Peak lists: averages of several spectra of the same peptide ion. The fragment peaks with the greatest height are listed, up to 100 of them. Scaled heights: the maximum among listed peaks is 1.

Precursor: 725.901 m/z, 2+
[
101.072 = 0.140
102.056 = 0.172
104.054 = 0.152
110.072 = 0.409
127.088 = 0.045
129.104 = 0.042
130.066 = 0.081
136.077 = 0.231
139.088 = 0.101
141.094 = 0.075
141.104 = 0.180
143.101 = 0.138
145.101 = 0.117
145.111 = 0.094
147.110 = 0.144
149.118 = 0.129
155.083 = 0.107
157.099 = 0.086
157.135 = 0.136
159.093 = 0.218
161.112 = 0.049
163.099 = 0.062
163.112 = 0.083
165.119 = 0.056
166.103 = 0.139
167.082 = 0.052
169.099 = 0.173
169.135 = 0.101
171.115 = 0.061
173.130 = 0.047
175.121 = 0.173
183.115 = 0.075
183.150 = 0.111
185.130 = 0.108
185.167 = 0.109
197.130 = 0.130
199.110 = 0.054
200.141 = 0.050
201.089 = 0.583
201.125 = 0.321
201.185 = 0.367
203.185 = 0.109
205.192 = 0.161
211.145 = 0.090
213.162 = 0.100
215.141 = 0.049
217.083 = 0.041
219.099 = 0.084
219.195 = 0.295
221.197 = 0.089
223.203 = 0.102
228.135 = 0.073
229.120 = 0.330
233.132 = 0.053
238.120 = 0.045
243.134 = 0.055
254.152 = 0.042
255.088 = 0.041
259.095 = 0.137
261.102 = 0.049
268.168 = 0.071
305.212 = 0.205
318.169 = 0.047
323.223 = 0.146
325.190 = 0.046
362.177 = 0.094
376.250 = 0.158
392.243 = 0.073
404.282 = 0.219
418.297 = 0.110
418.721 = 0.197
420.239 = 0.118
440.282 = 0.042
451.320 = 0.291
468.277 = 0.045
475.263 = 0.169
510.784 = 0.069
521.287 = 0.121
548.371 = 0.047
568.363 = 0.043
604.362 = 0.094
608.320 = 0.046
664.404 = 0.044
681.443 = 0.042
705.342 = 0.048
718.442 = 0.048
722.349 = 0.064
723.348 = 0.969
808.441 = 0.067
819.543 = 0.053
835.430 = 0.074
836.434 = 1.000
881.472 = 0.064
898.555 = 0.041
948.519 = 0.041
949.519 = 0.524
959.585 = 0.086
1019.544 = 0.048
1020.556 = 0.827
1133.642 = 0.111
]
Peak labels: 102.056 = imm. E, 201.089 = y2-H2O+, 219.099 = y2+, 305.212 = whole tag, 318.169 = y3+, 392.243 = b1+, 521.287 = b2+, 608.320 = b3+, 705.342 = b4-H2O+, 723.348 = b4+, 808.441 = a5+, 836.434 = b5+, 949.519 = b6+, 1020.556 = b7+, 1133.642 = b8+
Best candidate: [+304.2054]-SESDILAIVEA
Confidence in the match: 0.99
Modified residues: an iTRAQ 8-plex tag on the N-terminus
Calculated mass: 1449.7869 Da
Source protein: Co-chaperonin GroES (groES, P0A6F9)
Residues: 87-97
Order taken from the database: E10-A11

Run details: The sample was obtained from Escherichia coli. Ions fragmented via HCD.